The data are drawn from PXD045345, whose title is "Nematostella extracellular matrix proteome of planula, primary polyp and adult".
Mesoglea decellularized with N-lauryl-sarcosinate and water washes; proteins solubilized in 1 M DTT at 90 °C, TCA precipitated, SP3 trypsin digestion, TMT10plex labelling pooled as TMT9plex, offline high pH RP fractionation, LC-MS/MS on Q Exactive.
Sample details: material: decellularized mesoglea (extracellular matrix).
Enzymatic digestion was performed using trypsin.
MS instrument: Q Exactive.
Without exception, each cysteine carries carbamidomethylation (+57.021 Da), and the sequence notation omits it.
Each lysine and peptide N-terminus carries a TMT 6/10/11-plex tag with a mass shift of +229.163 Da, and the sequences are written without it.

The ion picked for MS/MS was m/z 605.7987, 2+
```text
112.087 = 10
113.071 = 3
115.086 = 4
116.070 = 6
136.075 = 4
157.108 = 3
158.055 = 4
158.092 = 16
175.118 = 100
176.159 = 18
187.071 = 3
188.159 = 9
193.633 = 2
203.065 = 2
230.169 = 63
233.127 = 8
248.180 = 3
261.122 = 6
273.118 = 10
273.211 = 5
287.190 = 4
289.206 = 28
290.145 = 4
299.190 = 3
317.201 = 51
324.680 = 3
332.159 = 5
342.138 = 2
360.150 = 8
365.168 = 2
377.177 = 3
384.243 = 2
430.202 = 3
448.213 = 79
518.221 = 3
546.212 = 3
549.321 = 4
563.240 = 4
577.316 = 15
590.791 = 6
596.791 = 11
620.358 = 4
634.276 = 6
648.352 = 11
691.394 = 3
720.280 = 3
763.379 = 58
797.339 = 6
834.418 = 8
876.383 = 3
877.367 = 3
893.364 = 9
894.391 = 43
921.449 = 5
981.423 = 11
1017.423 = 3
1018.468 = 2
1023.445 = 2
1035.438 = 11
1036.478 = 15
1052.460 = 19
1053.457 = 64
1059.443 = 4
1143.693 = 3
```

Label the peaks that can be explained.
immonium R-NH3 = 112.087 | immonium Y = 136.075 | y1-H2O = 157.108 | y1-NH3 = 158.092 | y1 = 175.118 | int. AD = 187.071 | int. SD = 203.065 | whole tag = 230.169 | int. PY-CO = 233.127 | int. PY = 261.122 | y2-NH3 = 273.118 | a1 = 289.206 | y2 = 290.145 | b1 = 317.201 | int. PYA = 332.159 | y3-NH3 = 360.150 | y3 = 377.177 | y4-H2O = 430.202 | y4 = 448.213 | int. PYADA = 518.221 | y5-NH3 = 546.212 | a3 = 549.321 | y5 = 563.240 | b3 = 577.316 | precursor-H2O^2 = 596.791 | a4 = 620.358 | y6 = 634.276 | b4 = 648.352 | b5 = 763.379 | y7 = 797.339 | b6 = 834.418 | y8-H2O = 876.383 | y8-NH3 = 877.367 | y8 = 894.391 | b7 = 921.449 | b8-H2O = 1018.468 | b8 = 1036.478

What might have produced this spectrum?
1. SPYADASDR | 0.99

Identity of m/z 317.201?
m/z 317.201 is labelled b1, which refers to the first residue (S), charge 1+.

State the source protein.
Protein kinase domain-containing protein (NEMVEDRAFT_v1g134557, A7SVX1), residues 48 to 56; number of other genes with the same peptide: 1.

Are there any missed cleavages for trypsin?
The peptide contains none.